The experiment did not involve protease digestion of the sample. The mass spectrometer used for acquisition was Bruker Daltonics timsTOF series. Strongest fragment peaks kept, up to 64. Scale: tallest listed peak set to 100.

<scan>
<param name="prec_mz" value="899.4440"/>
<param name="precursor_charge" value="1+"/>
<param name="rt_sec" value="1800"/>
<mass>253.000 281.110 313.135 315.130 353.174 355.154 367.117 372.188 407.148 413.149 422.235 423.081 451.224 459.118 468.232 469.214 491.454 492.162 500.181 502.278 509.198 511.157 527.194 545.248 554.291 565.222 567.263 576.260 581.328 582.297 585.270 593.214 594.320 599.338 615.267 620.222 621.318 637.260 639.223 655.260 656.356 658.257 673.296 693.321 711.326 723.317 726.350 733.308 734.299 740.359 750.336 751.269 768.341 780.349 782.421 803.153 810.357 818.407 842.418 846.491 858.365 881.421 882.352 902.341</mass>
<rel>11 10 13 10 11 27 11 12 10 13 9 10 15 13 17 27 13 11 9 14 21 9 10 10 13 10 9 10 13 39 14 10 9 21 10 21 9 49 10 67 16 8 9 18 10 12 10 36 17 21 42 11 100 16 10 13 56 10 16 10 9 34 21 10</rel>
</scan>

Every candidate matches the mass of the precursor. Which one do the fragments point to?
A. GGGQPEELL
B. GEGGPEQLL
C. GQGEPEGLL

B - GEGGPEQLL.

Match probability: 99%
Annotation:
mz,ion
355.154,PEQ internal
468.232,PEQL internal
502.278,y4
509.198,b6-H2O
527.194,b6
581.328,y5-H2O
582.297,y5-NH3
599.338,y5
637.260,b7-H2O
655.260,b7
656.356,y6
750.336,b8-H2O
768.341,b8
842.418,y8
881.421,precursor-H2O